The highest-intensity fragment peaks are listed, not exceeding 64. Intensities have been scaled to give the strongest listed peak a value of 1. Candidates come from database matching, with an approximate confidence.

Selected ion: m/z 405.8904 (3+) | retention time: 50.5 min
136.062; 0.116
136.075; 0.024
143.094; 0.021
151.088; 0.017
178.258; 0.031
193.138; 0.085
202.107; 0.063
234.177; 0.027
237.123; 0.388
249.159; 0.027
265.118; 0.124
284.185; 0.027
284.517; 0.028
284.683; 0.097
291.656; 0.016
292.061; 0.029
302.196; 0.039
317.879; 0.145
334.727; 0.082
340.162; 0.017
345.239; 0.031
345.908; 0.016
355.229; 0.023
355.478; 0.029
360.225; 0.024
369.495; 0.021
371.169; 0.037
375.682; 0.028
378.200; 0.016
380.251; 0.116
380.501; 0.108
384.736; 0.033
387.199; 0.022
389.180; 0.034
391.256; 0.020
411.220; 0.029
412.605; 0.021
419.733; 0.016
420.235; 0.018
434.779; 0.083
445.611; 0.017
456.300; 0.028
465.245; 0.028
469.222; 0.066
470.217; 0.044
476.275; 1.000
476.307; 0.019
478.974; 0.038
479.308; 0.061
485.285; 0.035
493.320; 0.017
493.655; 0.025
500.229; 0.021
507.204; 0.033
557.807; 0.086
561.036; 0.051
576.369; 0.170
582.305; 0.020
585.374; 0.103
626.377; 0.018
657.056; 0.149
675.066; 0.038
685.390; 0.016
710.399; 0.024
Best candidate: TYIQKIFRM[Oxidation] [99%]
Mods: oxidation on M9; Formula: C56H90N14O14S; Mass error: +1.0 ppm; Bonds covered: 6 of 8; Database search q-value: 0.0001; Protein: Peroxisomal acyl-coenzyme A oxidase 3 (ACOX3, O15254); Residues: 142-150; Organism: Homo sapiens; Neutral mass: 1214.649 Da
Labelled peaks:
136.062; 0.116 = n/a
136.075; 0.024 = Y immonium
143.094; 0.021 = n/a
151.088; 0.017 = n/a
178.258; 0.031 = n/a
193.138; 0.085 = n/a
202.107; 0.063 = n/a
234.177; 0.027 = n/a
237.123; 0.388 = a2
249.159; 0.027 = n/a
265.118; 0.124 = b2
284.185; 0.027 = n/a
284.517; 0.028 = n/a
284.683; 0.097 = n/a
291.656; 0.016 = y4++
292.061; 0.029 = n/a
302.196; 0.039 = n/a
317.879; 0.145 = n/a
334.727; 0.082 = n/a
340.162; 0.017 = n/a
345.239; 0.031 = n/a
345.908; 0.016 = n/a
355.229; 0.023 = n/a
355.478; 0.029 = n/a
360.225; 0.024 = n/a
369.495; 0.021 = n/a
371.169; 0.037 = n/a
375.682; 0.028 = n/a
378.200; 0.016 = b3
380.251; 0.116 = n/a
380.501; 0.108 = n/a
384.736; 0.033 = n/a
387.199; 0.022 = n/a
389.180; 0.034 = n/a
391.256; 0.020 = n/a
411.220; 0.029 = y6-NH3++
412.605; 0.021 = n/a
419.733; 0.016 = y6++
420.235; 0.018 = n/a
434.779; 0.083 = n/a
445.611; 0.017 = n/a
456.300; 0.028 = n/a
465.245; 0.028 = n/a
469.222; 0.066 = y3
470.217; 0.044 = n/a
476.275; 1.000 = y7++
476.307; 0.019 = n/a
478.974; 0.038 = n/a
479.308; 0.061 = n/a
485.285; 0.035 = n/a
493.320; 0.017 = n/a
493.655; 0.025 = n/a
500.229; 0.021 = n/a
507.204; 0.033 = n/a
557.807; 0.086 = y8++
561.036; 0.051 = n/a
576.369; 0.170 = n/a
582.305; 0.020 = y4
585.374; 0.103 = n/a
626.377; 0.018 = n/a
657.056; 0.149 = n/a
675.066; 0.038 = n/a
685.390; 0.016 = n/a
710.399; 0.024 = y5

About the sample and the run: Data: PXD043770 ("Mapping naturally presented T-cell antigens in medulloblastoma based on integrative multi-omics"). Taxonomy: Homo sapiens. Experimental condition: material: brain tumor tissue; clinical group: medulloblastoma; extract: HLA class I immunoprecipitation (W6/32). Prep note: protease digestion skipped. Data were collected with CID fragmentation on Orbitrap Fusion Lumos.